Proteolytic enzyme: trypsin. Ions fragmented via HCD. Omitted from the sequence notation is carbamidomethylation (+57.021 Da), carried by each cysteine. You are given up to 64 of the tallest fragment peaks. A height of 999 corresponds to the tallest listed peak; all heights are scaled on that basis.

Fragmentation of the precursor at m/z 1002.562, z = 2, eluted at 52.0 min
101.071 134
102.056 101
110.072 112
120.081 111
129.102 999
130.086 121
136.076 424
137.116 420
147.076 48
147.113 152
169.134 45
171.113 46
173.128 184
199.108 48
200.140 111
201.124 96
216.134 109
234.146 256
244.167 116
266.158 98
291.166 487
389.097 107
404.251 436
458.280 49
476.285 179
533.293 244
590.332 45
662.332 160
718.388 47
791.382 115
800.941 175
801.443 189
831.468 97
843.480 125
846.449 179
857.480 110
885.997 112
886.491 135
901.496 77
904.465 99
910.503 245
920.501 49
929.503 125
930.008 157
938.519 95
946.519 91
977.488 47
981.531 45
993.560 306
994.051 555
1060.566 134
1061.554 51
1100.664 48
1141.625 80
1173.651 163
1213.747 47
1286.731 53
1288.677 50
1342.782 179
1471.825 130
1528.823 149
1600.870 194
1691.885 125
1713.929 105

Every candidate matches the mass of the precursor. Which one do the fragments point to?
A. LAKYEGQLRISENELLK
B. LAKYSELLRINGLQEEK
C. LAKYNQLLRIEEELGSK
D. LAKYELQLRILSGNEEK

LAKYNQLLRIEEELGSK, choice C. Totals of matched b and y ions: 8 for A, 7 for B, 29 for C and 8 for D.

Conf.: 99%
What each peak is: 129.10 -> y1-H2O, 994.05 -> parent-NH3++, 291.17 -> y3, 404.25 -> y4, 136.08 -> imm(Y), 993.56 -> parent-H2O++, 234.15 -> y2, 910.50 -> y15++, 533.29 -> y5, 1600.87 -> b13, 801.44 -> b13++ isotope, 476.29 -> b4, 846.45 -> y14++, 1342.78 -> b11, 800.94 -> b13++, 1173.65 -> y10, 662.33 -> y6, 930.01 -> b16++ isotope, 147.11 -> y1, 1528.82 -> y13, 886.49 -> b15++ isotope, 1060.57 -> y9, 101.07 -> imm(Q), 1471.83 -> b12, 1691.89 -> y14, 929.50 -> b16++, 130.09 -> y1-NH3, 791.38 -> y7, 886.00 -> b15++, 200.14 -> internal AK, 857.48 -> b14++, 216.13 -> y2-H2O, 1713.93 -> b14, 102.06 -> imm(E), 904.47 -> y8, 831.47 -> b7, 901.50 -> y15-H2O++, 1286.73 -> y11, 458.28 -> b4-H2O, 920.50 -> b16-H2O++, 1100.66 -> b9, 718.39 -> b6, 1213.75 -> b10, 171.11 -> internal LG, 590.33 -> b5